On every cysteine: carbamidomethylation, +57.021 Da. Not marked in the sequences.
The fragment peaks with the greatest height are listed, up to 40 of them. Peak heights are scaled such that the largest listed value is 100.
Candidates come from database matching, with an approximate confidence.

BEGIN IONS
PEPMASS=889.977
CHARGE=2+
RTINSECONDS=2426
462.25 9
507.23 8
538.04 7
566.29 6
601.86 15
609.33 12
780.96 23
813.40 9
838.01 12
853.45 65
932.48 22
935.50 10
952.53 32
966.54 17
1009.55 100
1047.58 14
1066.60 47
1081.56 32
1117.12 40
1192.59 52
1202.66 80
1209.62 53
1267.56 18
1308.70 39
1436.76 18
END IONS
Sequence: LGTAQVQDLPFFDTVK (prob. 99%)
Mods: none
Calculated mass: 1777.9251 Da
Explained intensity: 41%
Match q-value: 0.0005
Peak labels: 462.25 is y4, 609.33 is y5, 813.40 is b8, 853.45 is y7, 966.54 is y8, 1081.56 is y9, 1192.59 is y10-NH3, 1209.62 is y10, 1308.70 is y11, 1436.76 is y12

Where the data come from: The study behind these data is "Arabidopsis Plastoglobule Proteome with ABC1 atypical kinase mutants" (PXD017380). Species sampled: Arabidopsis thaliana. Conditions of this sample: strain: Col-0; time: 2.5 weeks growth; medium: soil, 16 hour photoperiod. The protease used was trypsin. Acquisition instrument: Q Exactive.